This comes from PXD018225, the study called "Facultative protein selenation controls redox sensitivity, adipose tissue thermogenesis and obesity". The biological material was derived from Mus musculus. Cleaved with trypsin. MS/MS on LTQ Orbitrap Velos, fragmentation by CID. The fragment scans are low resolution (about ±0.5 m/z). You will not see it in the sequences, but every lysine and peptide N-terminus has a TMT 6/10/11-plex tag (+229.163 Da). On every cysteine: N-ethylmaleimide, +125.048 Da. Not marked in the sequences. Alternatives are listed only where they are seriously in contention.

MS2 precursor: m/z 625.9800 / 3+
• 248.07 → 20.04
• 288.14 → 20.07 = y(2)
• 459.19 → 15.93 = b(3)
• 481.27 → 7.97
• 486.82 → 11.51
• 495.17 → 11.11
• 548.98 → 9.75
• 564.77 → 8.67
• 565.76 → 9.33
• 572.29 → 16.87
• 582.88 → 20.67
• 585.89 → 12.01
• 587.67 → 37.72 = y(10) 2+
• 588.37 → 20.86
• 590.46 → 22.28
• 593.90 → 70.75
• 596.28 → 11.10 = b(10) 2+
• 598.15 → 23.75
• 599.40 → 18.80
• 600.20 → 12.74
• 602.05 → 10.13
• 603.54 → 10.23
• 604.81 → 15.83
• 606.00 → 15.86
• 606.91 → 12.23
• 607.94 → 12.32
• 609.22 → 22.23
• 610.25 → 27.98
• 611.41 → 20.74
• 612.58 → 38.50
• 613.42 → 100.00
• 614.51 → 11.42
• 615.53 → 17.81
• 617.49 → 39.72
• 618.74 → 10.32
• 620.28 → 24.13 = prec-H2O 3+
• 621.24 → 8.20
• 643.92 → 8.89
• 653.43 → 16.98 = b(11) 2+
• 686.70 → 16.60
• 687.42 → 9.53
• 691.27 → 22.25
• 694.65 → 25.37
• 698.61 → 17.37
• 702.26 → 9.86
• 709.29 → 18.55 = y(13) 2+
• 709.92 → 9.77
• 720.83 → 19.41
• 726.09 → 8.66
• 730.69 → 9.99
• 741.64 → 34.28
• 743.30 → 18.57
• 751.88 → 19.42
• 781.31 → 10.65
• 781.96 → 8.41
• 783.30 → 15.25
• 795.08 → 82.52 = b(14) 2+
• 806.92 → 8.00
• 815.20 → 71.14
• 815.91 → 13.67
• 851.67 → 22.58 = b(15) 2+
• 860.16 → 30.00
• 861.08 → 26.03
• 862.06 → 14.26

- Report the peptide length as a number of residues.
  Length: 16 residues.

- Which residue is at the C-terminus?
  Residue: arginine (R).

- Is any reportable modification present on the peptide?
  No, none.

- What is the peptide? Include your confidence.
  GGDGGEGERFNPGELR (0.90)

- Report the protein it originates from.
  Transcription elongation regulator 1 (Tcerg1, Q8CGF7), residues 5 to 20.

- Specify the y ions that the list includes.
  y2, y10 and y13.